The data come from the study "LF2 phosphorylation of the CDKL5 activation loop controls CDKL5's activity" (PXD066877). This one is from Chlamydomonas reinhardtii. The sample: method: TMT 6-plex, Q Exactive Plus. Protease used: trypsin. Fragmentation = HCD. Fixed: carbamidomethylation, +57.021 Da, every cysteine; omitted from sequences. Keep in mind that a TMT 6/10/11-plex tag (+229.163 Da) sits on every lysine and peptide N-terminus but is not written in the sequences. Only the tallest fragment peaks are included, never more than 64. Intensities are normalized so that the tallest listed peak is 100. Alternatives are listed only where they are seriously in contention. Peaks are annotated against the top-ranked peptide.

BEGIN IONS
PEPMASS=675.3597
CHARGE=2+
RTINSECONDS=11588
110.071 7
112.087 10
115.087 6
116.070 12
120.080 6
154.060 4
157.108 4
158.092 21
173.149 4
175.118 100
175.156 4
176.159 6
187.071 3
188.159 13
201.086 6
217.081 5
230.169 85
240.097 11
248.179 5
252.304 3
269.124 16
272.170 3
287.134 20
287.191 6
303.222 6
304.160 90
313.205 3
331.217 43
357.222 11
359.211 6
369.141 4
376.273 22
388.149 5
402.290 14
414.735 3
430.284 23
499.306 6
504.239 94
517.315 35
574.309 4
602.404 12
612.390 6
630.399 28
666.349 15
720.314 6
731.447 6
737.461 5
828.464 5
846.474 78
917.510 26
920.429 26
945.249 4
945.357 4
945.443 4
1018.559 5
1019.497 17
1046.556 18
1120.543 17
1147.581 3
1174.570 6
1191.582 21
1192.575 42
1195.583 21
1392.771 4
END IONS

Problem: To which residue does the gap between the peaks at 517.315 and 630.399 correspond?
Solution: Between the peaks lies a gap of 113.084, matching leucine or isoleucine (L/I), for which the residue mass is 113.084.

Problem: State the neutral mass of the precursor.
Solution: A neutral mass of 1348.705 Da follows from (m/z − 1.00728) × 2.

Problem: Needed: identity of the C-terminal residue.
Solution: Arginine, written R.

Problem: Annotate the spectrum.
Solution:
112.087 immonium R-NH3
157.108 y1-H2O
158.092 y1-NH3
175.118 y1
187.071 DA internal
201.086 AE internal
217.081 TD internal
230.169 whole tag
287.134 y2-NH3
303.222 a1
304.160 y2
331.217 b1
402.290 a2
430.284 b2
499.306 b3-H2O
504.239 y4
517.315 b3
602.404 a4
612.390 b4-H2O
630.399 b4
666.349 p-H2O^2
720.314 y6
731.447 b5
828.464 b6-H2O
846.474 b6
917.510 b7
920.429 y8
1018.559 a8
1019.497 y9
1046.556 b8

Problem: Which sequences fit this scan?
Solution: TVSITDAEER
ID confidence: 99%
Alternatives: none close

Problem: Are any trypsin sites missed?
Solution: No, none.